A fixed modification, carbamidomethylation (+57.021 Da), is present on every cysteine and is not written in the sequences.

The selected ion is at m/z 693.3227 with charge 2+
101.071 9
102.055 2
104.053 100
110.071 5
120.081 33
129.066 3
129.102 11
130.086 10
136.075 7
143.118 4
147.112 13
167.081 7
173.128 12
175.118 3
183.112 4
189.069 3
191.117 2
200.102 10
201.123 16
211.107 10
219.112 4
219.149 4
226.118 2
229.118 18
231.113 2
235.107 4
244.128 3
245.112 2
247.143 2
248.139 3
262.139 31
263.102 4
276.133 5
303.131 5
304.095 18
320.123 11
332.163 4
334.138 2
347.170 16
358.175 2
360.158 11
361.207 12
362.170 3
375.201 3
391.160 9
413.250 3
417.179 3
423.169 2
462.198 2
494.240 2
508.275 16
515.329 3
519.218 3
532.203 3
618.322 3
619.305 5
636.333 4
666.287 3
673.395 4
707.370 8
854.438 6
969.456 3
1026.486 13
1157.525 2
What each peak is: {"147.112": "y1", "262.139": "y2", "361.207": "y3", "508.275": "y4", "636.333": "y5", "707.370": "y6", "854.438": "y7", "969.456": "y8", "1026.486": "y9", "1157.525": "y10", "229.118": "b2", "360.158": "b3", "417.179": "b4", "532.203": "b5", "129.102": "y1-H2O", "130.086": "y1-NH3", "244.128": "y2-H2O", "245.112": "y2-NH3", "618.322": "y5-H2O", "619.305": "y5-NH3", "211.107": "b2-H2O", "102.055": "a1", "201.123": "a2", "332.163": "a3", "189.069": "internal MG", "191.117": "internal FA-CO", "200.102": "internal AQ", "219.112": "internal FA", "219.149": "internal FV-CO", "235.107": "internal DF-CO", "247.143": "internal FV", "248.139": "internal QF-CO", "263.102": "internal DF", "276.133": "internal QF", "304.095": "internal MGD", "320.123": "internal GDF", "334.138": "internal DFA", "347.170": "internal FAQ", "362.170": "internal FVD", "375.201": "internal QFV", "391.160": "internal GDFA", "462.198": "internal DFAQ", "494.240": "internal FAQF", "101.071": "imm. Q", "104.053": "imm. M", "120.081": "imm. F"}
Hits:
1. [Formyl]-TVMGDFAQFVDK [very likely, 90%]
Molecular formula: C62H92N14O20S
Error: -1.8 ppm
Matched intensity: 86%
Bonds covered: 10 of 11
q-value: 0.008
From protein: Albumin (Alb, P02770)
Location: 570-581
Organism: Rattus norvegicus
Observed mass: 1384.631 Da

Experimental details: The biological material was derived from Rattus norvegicus. Experimental condition: method: nanoLC-MS/MS, data-dependent acquisition, label-free. Proteins were digested with trypsin.